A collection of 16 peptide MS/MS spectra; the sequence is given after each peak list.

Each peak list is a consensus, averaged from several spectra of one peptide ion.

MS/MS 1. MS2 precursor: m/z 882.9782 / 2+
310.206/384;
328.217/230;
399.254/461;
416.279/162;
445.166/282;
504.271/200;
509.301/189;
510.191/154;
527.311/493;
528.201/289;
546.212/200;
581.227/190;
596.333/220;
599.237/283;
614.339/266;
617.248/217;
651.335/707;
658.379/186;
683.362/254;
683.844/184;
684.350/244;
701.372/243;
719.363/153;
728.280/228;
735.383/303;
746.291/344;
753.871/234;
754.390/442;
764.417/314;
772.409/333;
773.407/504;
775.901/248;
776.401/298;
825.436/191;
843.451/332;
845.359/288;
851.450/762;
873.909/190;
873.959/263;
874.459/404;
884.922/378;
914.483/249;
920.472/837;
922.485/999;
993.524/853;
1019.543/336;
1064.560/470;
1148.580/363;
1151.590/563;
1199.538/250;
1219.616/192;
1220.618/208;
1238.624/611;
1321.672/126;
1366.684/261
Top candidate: ITLAQSSAAASIFDTLR, probability 99%
Peak identities:
310.206/384 (b3-H2O+);
328.217/230 (b3+);
399.254/461 (b4+);
416.279/162 (?);
445.166/282 (?);
504.271/200 (y4+);
509.301/189 (b5-H2O+);
510.191/154 (?);
527.311/493 (b5+);
528.201/289 (?);
546.212/200 (?);
581.227/190 (?);
596.333/220 (b6-H2O+);
599.237/283 (?);
614.339/266 (b6+);
617.248/217 (?);
651.335/707 (y5+);
658.379/186 (?);
683.362/254 (b7-H2O+);
683.844/184 (y13++);
684.350/244 (b7-NH3+);
701.372/243 (b7+);
719.363/153 (y14++);
728.280/228 (?);
735.383/303 (?);
746.291/344 (?);
753.871/234 (?);
754.390/442 (b8-H2O+);
764.417/314 (y6+);
772.409/333 (b8+);
773.407/504 (?);
775.901/248 (y15++);
776.401/298 (y15++ isotope);
825.436/191 (b9-H2O+);
843.451/332 (b9+);
845.359/288 (?);
851.450/762 (y7+);
873.909/190 (?);
873.959/263 (parent-H2O++);
874.459/404 (parent-NH3++);
884.922/378 (?);
914.483/249 (b10+);
920.472/837 (?);
922.485/999 (y8+);
993.524/853 (y9+);
1019.543/336 (?);
1064.560/470 (y10+);
1148.580/363 (?);
1151.590/563 (y11+);
1199.538/250 (?);
1219.616/192 (?);
1220.618/208 (y12-H2O+);
1238.624/611 (y12+);
1321.672/126 (?);
1366.684/261 (y13+)

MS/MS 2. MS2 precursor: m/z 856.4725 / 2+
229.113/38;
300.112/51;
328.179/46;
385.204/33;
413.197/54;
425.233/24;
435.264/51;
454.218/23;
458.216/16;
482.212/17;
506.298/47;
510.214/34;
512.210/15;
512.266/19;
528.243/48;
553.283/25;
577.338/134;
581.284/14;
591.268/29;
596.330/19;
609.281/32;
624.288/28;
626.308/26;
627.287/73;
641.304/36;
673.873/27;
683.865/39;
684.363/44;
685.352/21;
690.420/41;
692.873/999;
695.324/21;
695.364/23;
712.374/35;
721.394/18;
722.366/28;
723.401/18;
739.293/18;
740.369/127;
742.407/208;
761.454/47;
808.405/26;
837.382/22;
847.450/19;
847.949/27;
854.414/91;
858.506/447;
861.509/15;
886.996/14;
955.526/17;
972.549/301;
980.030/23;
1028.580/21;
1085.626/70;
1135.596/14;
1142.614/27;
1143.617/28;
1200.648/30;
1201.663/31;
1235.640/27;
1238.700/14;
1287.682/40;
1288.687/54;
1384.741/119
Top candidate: LDVPSDINPALAAFLR, probability 99%
Peak identities:
229.113/38 (b2+);
300.112/51 (int. PSD);
328.179/46 (b3+);
385.204/33 (?);
413.197/54 (int. PSDI);
425.233/24 (b4+);
435.264/51 (y3+);
454.218/23 (?);
458.216/16 (?);
482.212/17 (?);
506.298/47 (y4+);
510.214/34 (?);
512.210/15 (?);
512.266/19 (b5+);
528.243/48 (?);
553.283/25 (?);
577.338/134 (y5+);
581.284/14 (?);
591.268/29 (?);
596.330/19 (?);
609.281/32 (b6-H2O+);
624.288/28 (int. PSDINP);
626.308/26 (?);
627.287/73 (b6+);
641.304/36 (?);
673.873/27 (?);
683.865/39 (y13-H2O++);
684.363/44 (y13-NH3++);
685.352/21 (?);
690.420/41 (y6+);
692.873/999 (y13++);
695.324/21 (?);
695.364/23 (?);
712.374/35 (a7+);
721.394/18 (?);
722.366/28 (b7-H2O+);
723.401/18 (?);
739.293/18 (?);
740.369/127 (b7+);
742.407/208 (y14++);
761.454/47 (y7+);
808.405/26 (?);
837.382/22 (b8-NH3+);
847.450/19 (parent-H2O++);
847.949/27 (parent-NH3++);
854.414/91 (b8+);
858.506/447 (y8+);
861.509/15 (?);
886.996/14 (?);
955.526/17 (y9-NH3+);
972.549/301 (y9+);
980.030/23 (?);
1028.580/21 (?);
1085.626/70 (y10+);
1135.596/14 (b11+);
1142.614/27 (?);
1143.617/28 (?);
1200.648/30 (y11+);
1201.663/31 (y11+ isotope);
1235.640/27 (?);
1238.700/14 (?);
1287.682/40 (y12+);
1288.687/54 (y12+ isotope);
1384.741/119 (y13+)

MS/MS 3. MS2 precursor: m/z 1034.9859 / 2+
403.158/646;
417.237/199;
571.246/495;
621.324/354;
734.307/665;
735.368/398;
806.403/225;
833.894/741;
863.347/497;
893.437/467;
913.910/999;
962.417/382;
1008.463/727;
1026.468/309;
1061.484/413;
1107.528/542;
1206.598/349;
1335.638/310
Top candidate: IEC[Carbamidomethyl]PAYEVVDSANGFEIR, probability 99%
Peak identities:
403.158/646 (b3+);
417.237/199 (y3+);
571.246/495 (b5+);
621.324/354 (y5+);
734.307/665 (b6+);
735.368/398 (y6+);
806.403/225 (y7+);
833.894/741 (y15++);
863.347/497 (b7+);
893.437/467 (y8+);
913.910/999 (y16++);
962.417/382 (b8+);
1008.463/727 (y9+);
1026.468/309 (?);
1061.484/413 (b9+);
1107.528/542 (y10+);
1206.598/349 (y11+);
1335.638/310 (y12+)

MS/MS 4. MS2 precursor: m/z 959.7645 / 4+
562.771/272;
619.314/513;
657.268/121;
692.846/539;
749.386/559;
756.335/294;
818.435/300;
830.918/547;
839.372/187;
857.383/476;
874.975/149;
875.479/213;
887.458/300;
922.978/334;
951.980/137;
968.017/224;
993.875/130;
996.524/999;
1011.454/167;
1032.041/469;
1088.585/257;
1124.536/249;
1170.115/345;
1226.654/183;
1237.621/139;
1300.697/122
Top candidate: HWGEFVTPGLLFLYIAGWIGWVGRSYLIAISGEK, probability 90%
Peak identities:
562.771/272 (b10++);
619.314/513 (b11++);
657.268/121 (b5+);
692.846/539 (b12++);
749.386/559 (b13++);
756.335/294 (b6+);
818.435/300 (y15++);
830.918/547 (b14++);
839.372/187 (b7-H2O+);
857.383/476 (b7+);
874.975/149 (y16++);
875.479/213 (y16++ isotope);
887.458/300 (b15++);
922.978/334 (b16++);
951.980/137 (?);
968.017/224 (y17++);
993.875/130 (y27+++);
996.524/999 (y18++);
1011.454/167 (b9+);
1032.041/469 (y19++);
1088.585/257 (y20++);
1124.536/249 (b10+);
1170.115/345 (y21++);
1226.654/183 (y22++);
1237.621/139 (b11+);
1300.697/122 (?)

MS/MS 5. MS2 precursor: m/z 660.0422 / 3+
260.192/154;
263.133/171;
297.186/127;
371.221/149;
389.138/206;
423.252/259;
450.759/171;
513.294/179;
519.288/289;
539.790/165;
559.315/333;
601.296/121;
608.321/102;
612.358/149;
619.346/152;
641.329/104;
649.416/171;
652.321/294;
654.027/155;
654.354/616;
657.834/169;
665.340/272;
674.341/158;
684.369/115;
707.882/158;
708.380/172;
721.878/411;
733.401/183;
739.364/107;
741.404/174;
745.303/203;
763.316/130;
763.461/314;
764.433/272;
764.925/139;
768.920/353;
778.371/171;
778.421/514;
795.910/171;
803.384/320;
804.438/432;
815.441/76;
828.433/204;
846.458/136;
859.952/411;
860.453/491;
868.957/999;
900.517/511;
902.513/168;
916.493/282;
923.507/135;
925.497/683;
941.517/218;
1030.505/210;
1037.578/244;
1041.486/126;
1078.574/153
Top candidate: KLEAAVESIHHNLLYLK, probability 99%
Peak identities:
260.192/154 (y2+);
263.133/171 (?);
297.186/127 (?);
371.221/149 (b3+);
389.138/206 (?);
423.252/259 (y3+);
450.759/171 (y7++);
513.294/179 (b5+);
519.288/289 (y8++);
539.790/165 (b10++);
559.315/333 (?);
601.296/121 (?);
608.321/102 (b11++);
612.358/149 (b6+);
619.346/152 (y10++);
641.329/104 (?);
649.416/171 (y5+);
652.321/294 (?);
654.027/155 (parent-H2O+++);
654.354/616 (parent-NH3+++);
657.834/169 (?);
665.340/272 (b12++);
674.341/158 (?);
684.369/115 (?);
707.882/158 (?);
708.380/172 (?);
721.878/411 (b13++);
733.401/183 (y12++);
739.364/107 (?);
741.404/174 (b7+);
745.303/203 (?);
763.316/130 (?);
763.461/314 (y6+);
764.433/272 (?);
764.925/139 (?);
768.920/353 (y13++);
778.371/171 (?);
778.421/514 (b14++);
795.910/171 (?);
803.384/320 (?);
804.438/432 (y14++);
815.441/76 (?);
828.433/204 (b8+);
846.458/136 (?);
859.952/411 (b15++);
860.453/491 (b15++ isotope);
868.957/999 (y15++);
900.517/511 (y7+);
902.513/168 (?);
916.493/282 (b16++);
923.507/135 (b9-H2O+);
925.497/683 (y16++);
941.517/218 (b9+);
1030.505/210 (?);
1037.578/244 (y8+);
1041.486/126 (?);
1078.574/153 (b10+)

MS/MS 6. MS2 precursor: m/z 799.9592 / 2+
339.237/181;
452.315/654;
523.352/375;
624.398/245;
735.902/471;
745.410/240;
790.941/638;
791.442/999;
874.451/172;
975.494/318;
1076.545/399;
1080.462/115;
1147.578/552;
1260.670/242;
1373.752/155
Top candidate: KPLIATTETQLLDR, probability 99%
Peak identities:
339.237/181 (b3+);
452.315/654 (b4+);
523.352/375 (b5+);
624.398/245 (b6+);
735.902/471 (y13++);
745.410/240 (y6+);
790.941/638 (parent-H2O++);
791.442/999 (parent-NH3++);
874.451/172 (y7+);
975.494/318 (y8+);
1076.545/399 (y9+);
1080.462/115 (?);
1147.578/552 (y10+);
1260.670/242 (y11+);
1373.752/155 (y12+)

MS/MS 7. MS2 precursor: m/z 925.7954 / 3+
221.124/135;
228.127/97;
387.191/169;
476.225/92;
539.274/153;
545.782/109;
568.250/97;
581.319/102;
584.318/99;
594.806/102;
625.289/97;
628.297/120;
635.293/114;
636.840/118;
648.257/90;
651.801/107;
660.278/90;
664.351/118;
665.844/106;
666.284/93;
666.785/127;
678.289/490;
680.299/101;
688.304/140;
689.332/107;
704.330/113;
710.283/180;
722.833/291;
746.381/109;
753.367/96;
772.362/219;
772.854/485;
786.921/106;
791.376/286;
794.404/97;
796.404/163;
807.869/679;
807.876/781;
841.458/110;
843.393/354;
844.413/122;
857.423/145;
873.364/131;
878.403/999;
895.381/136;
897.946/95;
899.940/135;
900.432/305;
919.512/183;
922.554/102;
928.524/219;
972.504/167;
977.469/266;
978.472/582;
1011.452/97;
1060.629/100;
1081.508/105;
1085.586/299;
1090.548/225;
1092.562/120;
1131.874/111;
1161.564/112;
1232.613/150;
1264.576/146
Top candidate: LESGEEVLTDEELVAAIVSLC[Carbamidomethyl]QSQR, probability 90%
Peak identities:
221.124/135 (?);
228.127/97 (?);
387.191/169 (b4+);
476.225/92 (?);
539.274/153 (?);
545.782/109 (y9++);
568.250/97 (?);
581.319/102 (?);
584.318/99 (?);
594.806/102 (?);
625.289/97 (?);
628.297/120 (?);
635.293/114 (?);
636.840/118 (?);
648.257/90 (?);
651.801/107 (?);
660.278/90 (y5-H2O+);
664.351/118 (?);
665.844/106 (?);
666.284/93 (?);
666.785/127 (?);
678.289/490 (y5+);
680.299/101 (?);
688.304/140 (?);
689.332/107 (?);
704.330/113 (?);
710.283/180 (?);
722.833/291 (?);
746.381/109 (?);
753.367/96 (?);
772.362/219 (?);
772.854/485 (?);
786.921/106 (?);
791.376/286 (y6+);
794.404/97 (?);
796.404/163 (?);
807.869/679 (?);
807.876/781 (?);
841.458/110 (?);
843.393/354 (?);
844.413/122 (?);
857.423/145 (b8+);
873.364/131 (?);
878.403/999 (y7+);
895.381/136 (?);
897.946/95 (?);
899.940/135 (?);
900.432/305 (y16-H2O++);
919.512/183 (?);
922.554/102 (?);
928.524/219 (?);
972.504/167 (?);
977.469/266 (y8+);
978.472/582 (?);
1011.452/97 (?);
1060.629/100 (?);
1081.508/105 (?);
1085.586/299 (?);
1090.548/225 (y9+);
1092.562/120 (?);
1131.874/111 (?);
1161.564/112 (y10+);
1232.613/150 (y11+);
1264.576/146 (?)

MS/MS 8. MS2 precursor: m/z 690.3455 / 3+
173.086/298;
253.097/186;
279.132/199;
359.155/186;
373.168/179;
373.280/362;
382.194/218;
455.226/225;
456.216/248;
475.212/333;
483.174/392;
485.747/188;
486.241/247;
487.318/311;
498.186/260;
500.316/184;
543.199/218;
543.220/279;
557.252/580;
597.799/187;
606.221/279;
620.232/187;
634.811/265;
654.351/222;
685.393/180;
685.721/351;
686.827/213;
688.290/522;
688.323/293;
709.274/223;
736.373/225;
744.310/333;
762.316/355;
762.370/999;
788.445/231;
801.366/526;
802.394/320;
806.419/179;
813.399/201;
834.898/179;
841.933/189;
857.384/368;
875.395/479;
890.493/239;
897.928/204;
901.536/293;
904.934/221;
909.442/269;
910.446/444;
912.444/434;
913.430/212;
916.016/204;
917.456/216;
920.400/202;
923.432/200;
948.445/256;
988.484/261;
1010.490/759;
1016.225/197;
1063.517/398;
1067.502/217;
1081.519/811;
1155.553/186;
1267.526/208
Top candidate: GVSGSSSAELLATFC[Carbamidomethyl]DNILK, probability 99%
Peak identities:
173.086/298 (?);
253.097/186 (?);
279.132/199 (?);
359.155/186 (?);
373.168/179 (y6-NH3++);
373.280/362 (y3+);
382.194/218 (?);
455.226/225 (y7++);
456.216/248 (?);
475.212/333 (b6+);
483.174/392 (?);
485.747/188 (?);
486.241/247 (?);
487.318/311 (y4+);
498.186/260 (?);
500.316/184 (?);
543.199/218 (?);
543.220/279 (?);
557.252/580 (?);
597.799/187 (y10++);
606.221/279 (?);
620.232/187 (?);
634.811/265 (?);
654.351/222 (y11++);
685.393/180 (?);
685.721/351 (?);
686.827/213 (?);
688.290/522 (?);
688.323/293 (?);
709.274/223 (?);
736.373/225 (?);
744.310/333 (b9-H2O+);
762.316/355 (b9+);
762.370/999 (y6+);
788.445/231 (?);
801.366/526 (?);
802.394/320 (?);
806.419/179 (?);
813.399/201 (?);
834.898/179 (?);
841.933/189 (?);
857.384/368 (b10-H2O+);
875.395/479 (b10+);
890.493/239 (?);
897.928/204 (?);
901.536/293 (?);
904.934/221 (y17-NH3++);
909.442/269 (y7+);
910.446/444 (?);
912.444/434 (?);
913.430/212 (y17++);
916.016/204 (?);
917.456/216 (?);
920.400/202 (?);
923.432/200 (?);
948.445/256 (y18-NH3++);
988.484/261 (b11+);
1010.490/759 (y8+);
1016.225/197 (?);
1063.517/398 (y9-H2O+);
1067.502/217 (?);
1081.519/811 (y9+);
1155.553/186 (?);
1267.526/208 (?)

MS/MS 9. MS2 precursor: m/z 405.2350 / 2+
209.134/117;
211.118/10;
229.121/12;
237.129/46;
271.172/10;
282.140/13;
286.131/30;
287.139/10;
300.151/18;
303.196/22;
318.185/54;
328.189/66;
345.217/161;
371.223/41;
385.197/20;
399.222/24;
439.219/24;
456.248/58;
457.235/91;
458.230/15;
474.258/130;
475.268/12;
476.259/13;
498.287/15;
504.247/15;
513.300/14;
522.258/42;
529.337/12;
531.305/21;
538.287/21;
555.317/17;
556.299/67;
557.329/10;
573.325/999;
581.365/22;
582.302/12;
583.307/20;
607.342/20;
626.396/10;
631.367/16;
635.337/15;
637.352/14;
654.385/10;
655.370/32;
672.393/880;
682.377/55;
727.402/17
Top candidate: HVVEGLR, probability 99%
Peak identities:
209.134/117 (a2+);
211.118/10 (?);
229.121/12 (y4-NH3++);
237.129/46 (b2+);
271.172/10 (y2-NH3+);
282.140/13 (int. EGL-H2O);
286.131/30 (int. VEG);
287.139/10 (int. VEG isotope);
300.151/18 (int. EGL);
303.196/22 (?);
318.185/54 (?);
328.189/66 (y3-NH3+);
345.217/161 (y3+);
371.223/41 (?);
385.197/20 (int. VVEG);
399.222/24 (int. VEGL);
439.219/24 (?);
456.248/58 (y4-H2O+);
457.235/91 (y4-NH3+);
458.230/15 (?);
474.258/130 (y4+);
475.268/12 (y4+ isotope);
476.259/13 (?);
498.287/15 (?);
504.247/15 (b5-H2O+);
513.300/14 (?);
522.258/42 (b5+);
529.337/12 (?);
531.305/21 (?);
538.287/21 (?);
555.317/17 (y5-H2O+);
556.299/67 (y5-NH3+);
557.329/10 (?);
573.325/999 (y5+);
581.365/22 (?);
582.302/12 (?);
583.307/20 (?);
607.342/20 (a6+);
626.396/10 (?);
631.367/16 (?);
635.337/15 (b6+);
637.352/14 (?);
654.385/10 (y6-H2O+);
655.370/32 (y6-NH3+);
672.393/880 (y6+);
682.377/55 (?);
727.402/17 (?)

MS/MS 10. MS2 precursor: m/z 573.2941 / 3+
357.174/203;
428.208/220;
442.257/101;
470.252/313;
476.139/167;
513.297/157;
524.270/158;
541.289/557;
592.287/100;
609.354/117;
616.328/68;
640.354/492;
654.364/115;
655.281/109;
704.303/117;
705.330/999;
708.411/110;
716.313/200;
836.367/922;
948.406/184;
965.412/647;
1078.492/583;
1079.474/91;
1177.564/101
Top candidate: ILDQAVLEMNDDLTK, probability 90%
Peak identities:
357.174/203 (int. LDQ);
428.208/220 (int. LDQA);
442.257/101 (a4+);
470.252/313 (b4+);
476.139/167 (int. MNDD);
513.297/157 (a5+);
524.270/158 (b5-NH3+);
541.289/557 (b5+);
592.287/100 (?);
609.354/117 (?);
616.328/68 (?);
640.354/492 (b6+);
654.364/115 (?);
655.281/109 (?);
704.303/117 (?);
705.330/999 (y6+);
708.411/110 (?);
716.313/200 (?);
836.367/922 (y7+);
948.406/184 (?);
965.412/647 (y8+);
1078.492/583 (y9+);
1079.474/91 (?);
1177.564/101 (y10+)

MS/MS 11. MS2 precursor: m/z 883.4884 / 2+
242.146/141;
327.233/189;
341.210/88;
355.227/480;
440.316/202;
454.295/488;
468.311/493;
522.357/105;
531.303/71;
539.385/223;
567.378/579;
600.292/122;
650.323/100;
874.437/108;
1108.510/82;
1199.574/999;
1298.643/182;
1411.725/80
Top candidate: LGAIIVPNNDEVLAEAK, probability 90%
Peak identities:
242.146/141 (b3+);
327.233/189 (a4+);
341.210/88 (?);
355.227/480 (b4+);
440.316/202 (a5+);
454.295/488 (?);
468.311/493 (b5+);
522.357/105 (?);
531.303/71 (y5+);
539.385/223 (a6+);
567.378/579 (b6+);
600.292/122 (y11++);
650.323/100 (?);
874.437/108 (y8+);
1108.510/82 (?);
1199.574/999 (y11+);
1298.643/182 (y12+);
1411.725/80 (y13+)

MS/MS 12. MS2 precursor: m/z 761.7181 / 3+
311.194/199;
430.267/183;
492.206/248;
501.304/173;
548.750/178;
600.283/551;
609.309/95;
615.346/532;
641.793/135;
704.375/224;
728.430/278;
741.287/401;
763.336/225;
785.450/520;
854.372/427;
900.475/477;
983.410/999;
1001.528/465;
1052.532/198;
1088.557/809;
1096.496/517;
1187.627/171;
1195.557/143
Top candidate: HNITC[Carbamidomethyl]DIELVSTDGINAALAR, probability 99%
Peak identities:
311.194/199 (?);
430.267/183 (y4+);
492.206/248 (b8++);
501.304/173 (y5+);
548.750/178 (b9++);
600.283/551 (?);
609.309/95 (?);
615.346/532 (y6+);
641.793/135 (b11++);
704.375/224 (?);
728.430/278 (y7+);
741.287/401 (b6+);
763.336/225 (?);
785.450/520 (y8+);
854.372/427 (b7+);
900.475/477 (y9+);
983.410/999 (b8+);
1001.528/465 (y10+);
1052.532/198 (?);
1088.557/809 (y11+);
1096.496/517 (b9+);
1187.627/171 (y12+);
1195.557/143 (b10+)

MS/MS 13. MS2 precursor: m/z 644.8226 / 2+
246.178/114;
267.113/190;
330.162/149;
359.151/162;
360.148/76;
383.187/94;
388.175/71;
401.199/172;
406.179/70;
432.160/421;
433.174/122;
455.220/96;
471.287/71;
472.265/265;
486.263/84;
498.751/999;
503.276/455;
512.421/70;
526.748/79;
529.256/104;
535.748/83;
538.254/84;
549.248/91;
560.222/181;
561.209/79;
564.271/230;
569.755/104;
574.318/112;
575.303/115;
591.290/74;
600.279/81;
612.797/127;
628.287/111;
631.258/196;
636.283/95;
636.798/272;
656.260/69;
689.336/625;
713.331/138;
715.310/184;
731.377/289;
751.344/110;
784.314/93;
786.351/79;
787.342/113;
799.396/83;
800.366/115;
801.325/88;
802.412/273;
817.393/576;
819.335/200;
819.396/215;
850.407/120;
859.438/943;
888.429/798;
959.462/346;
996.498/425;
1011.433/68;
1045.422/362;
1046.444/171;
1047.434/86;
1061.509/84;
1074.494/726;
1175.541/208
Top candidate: ITDAAQDAPASTK, probability 99%
Peak identities:
246.178/114 (?);
267.113/190 (?);
330.162/149 (b3+);
359.151/162 (int. TDAA);
360.148/76 (int. TDAA isotope);
383.187/94 (b4-H2O+);
388.175/71 (?);
401.199/172 (b4+);
406.179/70 (?);
432.160/421 (?);
433.174/122 (?);
455.220/96 (?);
471.287/71 (?);
472.265/265 (?);
486.263/84 (?);
498.751/999 (?);
503.276/455 (y5+);
512.421/70 (?);
526.748/79 (?);
529.256/104 (?);
535.748/83 (?);
538.254/84 (?);
549.248/91 (?);
560.222/181 (?);
561.209/79 (?);
564.271/230 (?);
569.755/104 (?);
574.318/112 (y6+);
575.303/115 (?);
591.290/74 (?);
600.279/81 (b6+);
612.797/127 (?);
628.287/111 (?);
631.258/196 (?);
636.283/95 (?);
636.798/272 (?);
656.260/69 (?);
689.336/625 (y7+);
713.331/138 (?);
715.310/184 (b7+);
731.377/289 (?);
751.344/110 (?);
784.314/93 (?);
786.351/79 (b8+);
787.342/113 (?);
799.396/83 (y8-H2O+);
800.366/115 (y8-NH3+);
801.325/88 (?);
802.412/273 (?);
817.393/576 (y8+);
819.335/200 (?);
819.396/215 (?);
850.407/120 (?);
859.438/943 (?);
888.429/798 (y9+);
959.462/346 (y10+);
996.498/425 (?);
1011.433/68 (?);
1045.422/362 (?);
1046.444/171 (?);
1047.434/86 (?);
1061.509/84 (?);
1074.494/726 (y11+);
1175.541/208 (y12+)

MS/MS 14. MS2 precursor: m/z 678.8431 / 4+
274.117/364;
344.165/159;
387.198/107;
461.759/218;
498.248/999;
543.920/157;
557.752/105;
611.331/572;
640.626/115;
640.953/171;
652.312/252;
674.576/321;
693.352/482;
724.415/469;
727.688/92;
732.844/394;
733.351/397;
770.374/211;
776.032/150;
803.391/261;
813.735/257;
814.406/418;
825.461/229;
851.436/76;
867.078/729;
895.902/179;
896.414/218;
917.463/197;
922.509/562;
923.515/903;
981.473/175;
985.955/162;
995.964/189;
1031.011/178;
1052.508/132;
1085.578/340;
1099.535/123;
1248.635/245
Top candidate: LC[Carbamidomethyl]IQHVENIGYHYYPTLIHWR, probability 99%
Peak identities:
274.117/364 (b2+);
344.165/159 (y2-NH3+);
387.198/107 (b3+);
461.759/218 (y7++);
498.248/999 (y3+);
543.920/157 (?);
557.752/105 (?);
611.331/572 (y4+);
640.626/115 (?);
640.953/171 (?);
652.312/252 (b5+);
674.576/321 (parent-NH3++++);
693.352/482 (y10++);
724.415/469 (y5+);
727.688/92 (?);
732.844/394 (b12++);
733.351/397 (y17+++);
770.374/211 (?);
776.032/150 (y18+++);
803.391/261 (y12++);
813.735/257 (y19+++);
814.406/418 (?);
825.461/229 (y6+);
851.436/76 (?);
867.078/729 (y20+++);
895.902/179 (b14++);
896.414/218 (b14++ isotope);
917.463/197 (?);
922.509/562 (y7+);
923.515/903 (?);
981.473/175 (y15++);
985.955/162 (b16-H2O++);
995.964/189 (?);
1031.011/178 (y16++);
1052.508/132 (?);
1085.578/340 (y8+);
1099.535/123 (y17++);
1248.635/245 (y9+)

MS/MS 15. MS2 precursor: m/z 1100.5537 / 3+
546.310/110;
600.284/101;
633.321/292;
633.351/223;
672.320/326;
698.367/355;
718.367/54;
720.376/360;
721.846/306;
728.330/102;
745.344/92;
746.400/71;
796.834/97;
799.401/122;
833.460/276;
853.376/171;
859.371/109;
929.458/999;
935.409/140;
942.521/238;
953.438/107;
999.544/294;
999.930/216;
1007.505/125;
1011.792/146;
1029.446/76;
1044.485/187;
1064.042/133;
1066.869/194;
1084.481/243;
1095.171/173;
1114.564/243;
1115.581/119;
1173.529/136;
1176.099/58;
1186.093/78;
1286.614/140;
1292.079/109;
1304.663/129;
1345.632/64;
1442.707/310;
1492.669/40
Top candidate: ILDAC[Carbamidomethyl]GSDVIELGVPYSDPLADGPVIQASATR, probability 90%
Peak identities:
546.310/110 (?);
600.284/101 (?);
633.321/292 (y6+);
633.351/223 (?);
672.320/326 (?);
698.367/355 (y14++);
718.367/54 (?);
720.376/360 (?);
721.846/306 (?);
728.330/102 (?);
745.344/92 (?);
746.400/71 (y7+);
796.834/97 (?);
799.401/122 (y16++);
833.460/276 (?);
853.376/171 (?);
859.371/109 (?);
929.458/999 (y18++);
935.409/140 (?);
942.521/238 (y9+);
953.438/107 (?);
999.544/294 (y10+);
999.930/216 (?);
1007.505/125 (y20++);
1011.792/146 (?);
1029.446/76 (?);
1044.485/187 (b10+);
1064.042/133 (y21++);
1066.869/194 (?);
1084.481/243 (?);
1095.171/173 (?);
1114.564/243 (y11+);
1115.581/119 (y11+ isotope);
1173.529/136 (b11+);
1176.099/58 (y23-H2O++);
1186.093/78 (?);
1286.614/140 (b12+);
1292.079/109 (?);
1304.663/129 (?);
1345.632/64 (?);
1442.707/310 (b14+);
1492.669/40 (?)

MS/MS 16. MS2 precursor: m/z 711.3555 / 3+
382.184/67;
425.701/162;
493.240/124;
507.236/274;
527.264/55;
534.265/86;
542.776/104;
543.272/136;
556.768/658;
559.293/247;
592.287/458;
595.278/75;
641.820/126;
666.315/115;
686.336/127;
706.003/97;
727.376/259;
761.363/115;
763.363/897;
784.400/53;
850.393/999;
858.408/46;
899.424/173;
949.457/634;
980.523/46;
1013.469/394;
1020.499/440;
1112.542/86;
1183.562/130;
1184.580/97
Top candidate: HPIPNPAGDNVAVSPAEYQR, probability 99%
Peak identities:
382.184/67 (y6++);
425.701/162 (y7++);
493.240/124 (?);
507.236/274 (b10++);
527.264/55 (?);
534.265/86 (?);
542.776/104 (?);
543.272/136 (?);
556.768/658 (b11++);
559.293/247 (b5+);
592.287/458 (b12++);
595.278/75 (y4+);
641.820/126 (b13++);
666.315/115 (y5+);
686.336/127 (?);
706.003/97 (?);
727.376/259 (b7+);
761.363/115 (?);
763.363/897 (y6+);
784.400/53 (b8+);
850.393/999 (y7+);
858.408/46 (?);
899.424/173 (b9+);
949.457/634 (y8+);
980.523/46 (?);
1013.469/394 (b10+);
1020.499/440 (y9+);
1112.542/86 (b11+);
1183.562/130 (b12+);
1184.580/97 (b12+ isotope)

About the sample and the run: The sample was taken from Zea mays. Note that fragmentation was by CID.